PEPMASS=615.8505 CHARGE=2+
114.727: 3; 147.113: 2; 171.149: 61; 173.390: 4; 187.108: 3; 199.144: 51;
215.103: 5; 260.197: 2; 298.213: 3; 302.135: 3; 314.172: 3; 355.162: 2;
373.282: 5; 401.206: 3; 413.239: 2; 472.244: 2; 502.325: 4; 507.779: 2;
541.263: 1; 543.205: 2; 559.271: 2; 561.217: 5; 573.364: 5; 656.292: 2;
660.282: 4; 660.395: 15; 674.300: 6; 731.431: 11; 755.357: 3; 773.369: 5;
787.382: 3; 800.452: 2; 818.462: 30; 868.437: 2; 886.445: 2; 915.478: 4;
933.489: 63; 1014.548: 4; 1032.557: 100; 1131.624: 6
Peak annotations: [(147.113, "y1"), (260.197, "y2"), (373.282, "y3"), (502.325, "y4"), (573.364, "y5"), (660.395, "y6"), (731.431, "y7"), (818.462, "y8"), (933.489, "y9"), (1032.557, "y10"), (1131.624, "y11"), (199.144, "b2"), (298.213, "b3"), (413.239, "b4"), (800.452, "y8-18"), (915.478, "y9-18"), (1014.548, "y10-18"), (507.779, "y10-18(2+)"), (171.149, "a2"), (187.108, "internal VD-28"), (215.103, "internal VD"), (302.135, "internal VDS"), (314.172, "internal VVD"), (401.206, "internal VVDS")]
Putative peptide: VVVDSASAELIK
Estimated probability: 0.99
Lower-ranked matches: -
Modified residues: none; Formula: C54H95N13O19; Precursor mass error: -0.2 ppm; Matched intensity: 89%; Bond coverage: 11 of 11; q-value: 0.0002; From protein: Iron-sulfur cluster insertion protein ErpA (erpA, A0A0D8FXF2); Species: Ferrimicrobium acidiphilum; Precursor neutral mass: 1229.686 Da

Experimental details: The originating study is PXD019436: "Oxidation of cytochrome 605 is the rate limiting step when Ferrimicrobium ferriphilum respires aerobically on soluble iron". The origin of the sample is Ferrimicrobium acidiphilum DSM 19497. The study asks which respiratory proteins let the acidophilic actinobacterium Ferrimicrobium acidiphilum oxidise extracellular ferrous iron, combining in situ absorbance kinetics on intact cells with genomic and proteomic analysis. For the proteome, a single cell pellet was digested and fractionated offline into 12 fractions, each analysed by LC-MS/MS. Recorded for this sample: run type: fraction series; strain: DSM 19497; material: cells; fraction: basic reverse phase fraction 07. Digestion enzyme: trypsin. Data were collected with HCD fragmentation on Orbitrap Fusion.